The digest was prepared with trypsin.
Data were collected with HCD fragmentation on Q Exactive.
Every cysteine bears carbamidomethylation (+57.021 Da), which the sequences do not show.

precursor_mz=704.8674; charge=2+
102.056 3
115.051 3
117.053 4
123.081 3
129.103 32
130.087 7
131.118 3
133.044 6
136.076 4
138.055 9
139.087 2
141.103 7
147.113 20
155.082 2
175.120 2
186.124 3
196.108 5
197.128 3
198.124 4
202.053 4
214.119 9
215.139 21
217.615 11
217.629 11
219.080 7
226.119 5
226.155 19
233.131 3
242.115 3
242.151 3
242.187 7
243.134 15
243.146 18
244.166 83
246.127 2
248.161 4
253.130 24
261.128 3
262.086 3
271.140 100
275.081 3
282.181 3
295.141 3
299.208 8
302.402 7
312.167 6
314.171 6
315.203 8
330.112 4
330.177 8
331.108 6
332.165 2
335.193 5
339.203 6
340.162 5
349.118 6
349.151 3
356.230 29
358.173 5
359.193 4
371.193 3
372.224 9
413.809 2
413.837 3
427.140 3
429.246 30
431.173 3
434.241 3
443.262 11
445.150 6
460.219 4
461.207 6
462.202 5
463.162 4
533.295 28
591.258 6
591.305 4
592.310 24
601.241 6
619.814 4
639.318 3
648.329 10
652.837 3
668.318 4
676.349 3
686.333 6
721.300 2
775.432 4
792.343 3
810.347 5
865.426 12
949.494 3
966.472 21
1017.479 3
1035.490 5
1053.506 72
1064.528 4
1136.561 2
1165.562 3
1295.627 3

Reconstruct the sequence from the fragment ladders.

The precursor at m/z 704.8674 with charge 2+ has a neutral mass of 1407.720 Da.

y-ion series, C-terminus onward, starting at 19.018 (water plus a proton):
y1 147.113: +128.095 = K
y2 244.166: +97.053 = P
y3 315.203: +71.037 = A
y4 372.224: +57.021 = G
y5 429.246: +57.022 = G
y6 592.310: +163.064 = Y
y8 865.426: +273.116 = a gap consistent with C(+57.02) + L/I, or S + W
y9 966.472: +101.046 = T
y10 1053.506: +87.034 = S
Taking the last y ion from MH+ leaves 355.22 = a gap, not read here

b-ion series, N-terminus onward, starting at 1.007 (a proton):
b 356.230: +355.223 = a gap, not read here
b 443.262: +87.032 = S
b 1165.562: +722.300 = a gap, not read here
From the final b ion to the whole peptide (MH+ minus water): 225.15 = a gap consistent with K + P

So far the sequence reads {355.223}ST{273.116}YGGAPK, with masses in place of the unread parts.

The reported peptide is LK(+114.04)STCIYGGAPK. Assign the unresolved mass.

355.223 = LK(+114.04) (calculated 355.222)
273.116 = C(+57.02)I (calculated 273.115)
Total: 1407.718 Da calculated, 1407.720 Da from the precursor.

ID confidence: confident
Marked peaks:
* 147.113 = y1 +K
* 244.166 = y2 +P
* 315.203 = y3 +A
* 372.224 = y4 +G
* 429.246 = y5 +G
* 592.310 = y6 +Y
* 865.426 = y8 +CI
* 966.472 = y9 +T
* 1053.506 = y10 +S
* 648.329 = y11(2+) +K(+114.04)
* 356.230 = b2 +LK(+114.04)
* 443.262 = b3 +S
* 1165.562 = b10
* 129.103 = y1-18
* 130.087 = y1-17
* 226.155 = y2-18
* 1035.490 = y10-18
* 639.318 = y11-18(2+)
* 339.203 = b2-17
* 686.333 = b5-18
* 226.119 = internal-GAP
* 331.108 = internal-STC-18
* 349.118 = internal-STC
* 349.151 = internal-YGGA
* 462.202 = internal-STCI
* 591.258 = internal-K(+114.04)STC
* 133.044 = immonium C(cam)
* 136.076 = immonium Y